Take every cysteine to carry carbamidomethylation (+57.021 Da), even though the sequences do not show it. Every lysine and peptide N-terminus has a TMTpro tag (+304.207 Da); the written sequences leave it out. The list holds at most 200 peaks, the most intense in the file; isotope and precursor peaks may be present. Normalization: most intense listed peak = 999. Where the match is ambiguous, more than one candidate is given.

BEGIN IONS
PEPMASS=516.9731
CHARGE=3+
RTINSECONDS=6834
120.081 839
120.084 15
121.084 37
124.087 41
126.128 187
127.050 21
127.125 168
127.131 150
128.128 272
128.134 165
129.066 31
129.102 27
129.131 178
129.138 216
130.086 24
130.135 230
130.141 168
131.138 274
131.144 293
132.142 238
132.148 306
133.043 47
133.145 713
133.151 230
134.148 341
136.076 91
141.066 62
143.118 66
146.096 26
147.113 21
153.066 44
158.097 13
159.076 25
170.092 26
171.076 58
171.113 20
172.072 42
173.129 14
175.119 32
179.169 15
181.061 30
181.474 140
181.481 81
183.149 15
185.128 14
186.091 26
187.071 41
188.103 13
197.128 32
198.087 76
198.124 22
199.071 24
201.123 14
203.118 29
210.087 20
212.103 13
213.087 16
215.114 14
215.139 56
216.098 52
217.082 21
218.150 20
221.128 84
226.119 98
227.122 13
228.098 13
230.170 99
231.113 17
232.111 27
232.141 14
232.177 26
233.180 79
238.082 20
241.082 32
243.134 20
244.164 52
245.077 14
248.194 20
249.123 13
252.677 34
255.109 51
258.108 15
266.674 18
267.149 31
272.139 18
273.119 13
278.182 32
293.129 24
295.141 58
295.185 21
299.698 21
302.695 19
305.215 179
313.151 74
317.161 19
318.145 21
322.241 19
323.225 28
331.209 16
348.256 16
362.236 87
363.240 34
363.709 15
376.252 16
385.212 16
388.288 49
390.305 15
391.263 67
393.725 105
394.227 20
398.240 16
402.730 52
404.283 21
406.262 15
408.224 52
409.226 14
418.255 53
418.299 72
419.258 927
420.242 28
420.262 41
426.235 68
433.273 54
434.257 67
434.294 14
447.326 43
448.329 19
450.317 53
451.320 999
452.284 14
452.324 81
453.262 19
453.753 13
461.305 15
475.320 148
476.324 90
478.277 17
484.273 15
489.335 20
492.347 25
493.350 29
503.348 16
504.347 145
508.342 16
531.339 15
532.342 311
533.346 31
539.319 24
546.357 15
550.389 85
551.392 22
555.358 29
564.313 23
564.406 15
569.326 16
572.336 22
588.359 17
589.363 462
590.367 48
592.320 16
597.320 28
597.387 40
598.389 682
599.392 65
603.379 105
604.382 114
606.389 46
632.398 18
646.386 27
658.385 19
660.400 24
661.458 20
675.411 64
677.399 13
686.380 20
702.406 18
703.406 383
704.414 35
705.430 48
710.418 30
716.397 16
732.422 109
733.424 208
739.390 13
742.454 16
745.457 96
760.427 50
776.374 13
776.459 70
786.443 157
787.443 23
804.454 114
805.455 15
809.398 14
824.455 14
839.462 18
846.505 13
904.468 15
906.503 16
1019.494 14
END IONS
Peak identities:
- 451.320: y1 +K
- 598.389: y2 +F
- 299.698: y2++
- 745.457: y3 +F
- 846.505: y4 +T
- 419.258: b1 +N
- 532.342: b2 +I
- 589.363: b3 +G
- 703.406: b4 +N
- 804.454: b5 +T
- 434.294: y1-NH3
- 572.336: b3-NH3
- 686.380: b4-NH3
- 786.443: b5-H2O
- 391.263: a1
- 504.347: a2
- 675.411: a4
- 776.459: a5
- 143.118: internal-IG-CO
- 171.113: internal-IG
- 172.072: internal-GN
- 188.103: internal-NT-CO
- 198.087: internal-NT-H2O
- 216.098: internal-NT
- 221.128: internal-TF-CO
- 231.113: internal-TF-H2O
- 249.123: internal-TF
- 255.109: internal-GNT-H2O
- 273.119: internal-GNT
- 120.081: imm(F)
- 305.215: tag ion
- 126.128: reporter ion
- 127.125: reporter ion
- 127.131: reporter ion
- 128.128: reporter ion
- 128.134: reporter ion
- 129.131: reporter ion
- 129.138: reporter ion
- 130.135: reporter ion
- 130.141: reporter ion
- 131.138: reporter ion
- 131.144: reporter ion
- 132.142: reporter ion
- 132.148: reporter ion
- 133.145: reporter ion
- 133.151: reporter ion
- 134.148: reporter ion
- 121.084: imm(F) M+1
- 420.262: b1 M+1
- 452.324: y1 M+1
- 533.346: b2 M+1
- 590.367: b3 M+1
- 599.392: y2 M+1
- 704.414: b4 M+1
- 787.443: b5-H2O M+1
- 805.455: b5 M+1
Putative peptide: NIGNTFFK - 99%
Mods: only the fixed ones
Elemental formula: C60[13C]14H115N13[15N]4O18
Theoretical neutral mass: 1547.8957 Da
Matched intensity: 68%
Bond coverage: 7 of 7
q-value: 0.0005
Observed mass: 1547.897 Da
Residues whose order the peaks leave open: none

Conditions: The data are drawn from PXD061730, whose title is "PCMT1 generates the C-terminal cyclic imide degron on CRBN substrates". Species listed for the study: Homo sapiens and Mus musculus. Sample conditions: run type: fraction series; material: hippocampus; tmt channels: wild type and Crbn knockout mice (4 each); fraction: 7. Cleaved with trypsin. Run on Orbitrap Eclipse, fragmented with HCD.